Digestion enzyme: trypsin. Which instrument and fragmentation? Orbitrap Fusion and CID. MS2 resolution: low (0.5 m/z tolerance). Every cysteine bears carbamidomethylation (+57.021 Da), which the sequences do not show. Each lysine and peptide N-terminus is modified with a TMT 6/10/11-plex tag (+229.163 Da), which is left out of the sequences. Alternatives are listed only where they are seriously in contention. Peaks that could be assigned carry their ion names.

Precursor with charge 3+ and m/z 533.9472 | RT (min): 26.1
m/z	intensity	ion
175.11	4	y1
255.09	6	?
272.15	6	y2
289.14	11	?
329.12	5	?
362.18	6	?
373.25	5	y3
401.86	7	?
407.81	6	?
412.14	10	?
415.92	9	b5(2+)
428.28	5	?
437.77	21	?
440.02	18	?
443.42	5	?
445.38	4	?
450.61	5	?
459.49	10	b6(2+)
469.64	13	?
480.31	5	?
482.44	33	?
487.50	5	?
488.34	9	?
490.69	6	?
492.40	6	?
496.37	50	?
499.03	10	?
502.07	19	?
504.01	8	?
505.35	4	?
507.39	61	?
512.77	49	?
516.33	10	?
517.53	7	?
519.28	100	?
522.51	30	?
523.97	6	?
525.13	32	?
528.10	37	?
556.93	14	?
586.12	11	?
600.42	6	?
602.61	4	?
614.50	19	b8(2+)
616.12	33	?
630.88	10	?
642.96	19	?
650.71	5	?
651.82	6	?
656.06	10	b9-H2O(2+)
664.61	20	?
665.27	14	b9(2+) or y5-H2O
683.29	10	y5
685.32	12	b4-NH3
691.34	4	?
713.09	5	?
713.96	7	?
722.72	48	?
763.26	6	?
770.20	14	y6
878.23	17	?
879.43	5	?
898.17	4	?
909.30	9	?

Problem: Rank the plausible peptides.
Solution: RCGVQSFYTPR (prob. 0.99)

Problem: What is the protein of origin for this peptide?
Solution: Centromere protein V (CENPV, Q7Z7K6), residues 218 to 228.

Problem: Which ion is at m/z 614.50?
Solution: m/z 614.50 = b8(2+); the first 8 residues (RCGVQSFY), charge 2+.